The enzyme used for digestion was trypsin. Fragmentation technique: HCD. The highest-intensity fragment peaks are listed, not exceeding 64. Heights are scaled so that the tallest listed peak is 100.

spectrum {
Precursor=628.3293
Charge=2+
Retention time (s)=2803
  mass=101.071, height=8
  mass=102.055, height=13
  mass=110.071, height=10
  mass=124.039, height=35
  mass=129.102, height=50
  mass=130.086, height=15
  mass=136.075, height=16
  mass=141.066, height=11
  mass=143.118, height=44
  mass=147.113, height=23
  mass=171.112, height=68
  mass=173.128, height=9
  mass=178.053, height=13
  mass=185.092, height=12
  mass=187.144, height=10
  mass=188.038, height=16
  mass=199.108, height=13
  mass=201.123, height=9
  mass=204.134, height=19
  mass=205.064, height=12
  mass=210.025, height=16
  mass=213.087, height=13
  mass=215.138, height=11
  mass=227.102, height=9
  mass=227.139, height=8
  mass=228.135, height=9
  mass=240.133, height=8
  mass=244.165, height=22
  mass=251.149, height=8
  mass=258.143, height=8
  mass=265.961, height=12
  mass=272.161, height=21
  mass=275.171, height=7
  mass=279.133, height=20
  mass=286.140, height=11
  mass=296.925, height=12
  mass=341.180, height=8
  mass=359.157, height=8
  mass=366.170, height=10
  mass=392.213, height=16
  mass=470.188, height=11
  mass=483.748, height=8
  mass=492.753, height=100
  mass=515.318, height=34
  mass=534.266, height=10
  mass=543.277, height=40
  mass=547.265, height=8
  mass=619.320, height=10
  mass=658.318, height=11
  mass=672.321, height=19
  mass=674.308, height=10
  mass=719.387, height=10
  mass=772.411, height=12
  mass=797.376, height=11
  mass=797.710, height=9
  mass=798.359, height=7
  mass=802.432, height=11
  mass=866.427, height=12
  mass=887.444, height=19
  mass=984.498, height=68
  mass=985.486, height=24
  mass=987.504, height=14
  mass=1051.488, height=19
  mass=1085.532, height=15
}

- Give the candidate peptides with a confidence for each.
  AVTPDEQPTLGK (near certain)

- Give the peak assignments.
  147.113,y1
204.134,y2
515.318,y5
887.444,y8
984.498,y9
492.753,y9^2
543.277,y10^2
171.112,b2
272.161,b3
129.102,y1-H2O
130.086,y1-NH3
483.748,y9-H2O^2
534.266,y10-H2O^2
143.118,a2
244.165,a3
619.320,p-H2O^2
173.128,internal VT-CO
185.092,internal PD-CO
187.144,internal TL-CO
199.108,internal TP
201.123,internal VT
213.087,internal PD
215.138,internal TL
470.188,internal PDEQ
101.071,immonium Q
102.055,immonium E

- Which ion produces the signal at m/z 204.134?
  Peak m/z 204.134 -> y2: the last 2 residues (GK), charge 1+.